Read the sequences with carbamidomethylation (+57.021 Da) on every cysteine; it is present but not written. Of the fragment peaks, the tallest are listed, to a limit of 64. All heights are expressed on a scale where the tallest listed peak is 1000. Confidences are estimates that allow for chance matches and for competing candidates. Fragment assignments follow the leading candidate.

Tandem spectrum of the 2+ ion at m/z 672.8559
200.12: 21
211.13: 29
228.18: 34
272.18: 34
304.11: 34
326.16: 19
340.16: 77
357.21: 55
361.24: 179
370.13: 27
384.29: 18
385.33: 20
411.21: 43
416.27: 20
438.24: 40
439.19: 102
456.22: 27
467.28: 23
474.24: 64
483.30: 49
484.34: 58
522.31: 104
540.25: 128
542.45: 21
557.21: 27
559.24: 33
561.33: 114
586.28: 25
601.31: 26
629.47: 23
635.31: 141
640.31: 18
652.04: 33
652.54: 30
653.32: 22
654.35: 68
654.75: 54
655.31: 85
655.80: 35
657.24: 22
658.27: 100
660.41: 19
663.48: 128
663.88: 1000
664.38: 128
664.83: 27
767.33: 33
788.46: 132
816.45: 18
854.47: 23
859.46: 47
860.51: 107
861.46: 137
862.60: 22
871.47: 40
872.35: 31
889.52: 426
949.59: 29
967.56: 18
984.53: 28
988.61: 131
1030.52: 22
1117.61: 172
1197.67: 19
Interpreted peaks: [(304.11, "y2 +ER"), (361.24, "y3 +G"), (474.24, "y4 +L"), (561.33, "y5 +S"), (788.46, "y7 +LN"), (889.52, "y8 +T"), (988.61, "y9 +V"), (1117.61, "y10 +E"), (228.18, "b2 +QV"), (357.21, "b3 +E"), (557.21, "b5 +VT"), (984.53, "b9"), (658.27, "y6-NH3"), (211.13, "b2-NH3"), (340.16, "b3-NH3"), (438.24, "b4-H2O"), (439.19, "b4-NH3"), (540.25, "b5-NH3"), (652.54, "b6-H2O"), (767.33, "b7-NH3"), (854.47, "b8-NH3"), (967.56, "b9-NH3"), (200.12, "a2"), (663.88, "prec-H2O++")]
Peptide call: QVEVTLNSLGER
Certainty: firm
Alternative assignments: n/a
Modified residues: none | Calculated monoisotopic mass: 1343.7045 Da | Error: -5.4 ppm | Share of listed intensity explained: 62% | Protein: 2-isopropylmalate synthase (AB1Y20_001976, A0AB34J9P6) | Measured neutral mass: 1343.697 Da

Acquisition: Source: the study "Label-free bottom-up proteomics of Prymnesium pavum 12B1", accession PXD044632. Sampled organism(s): Prymnesium parvum. Conditions of this sample: strain: 12B1; material: lyophilized cell pellet; extract: tryptic peptides (urea/SDS lysate). For digestion, trypsin was used. Fragmentation: CID; instrument: Orbitrap Fusion. Fragment masses are of low resolution, good to about 0.5 m/z.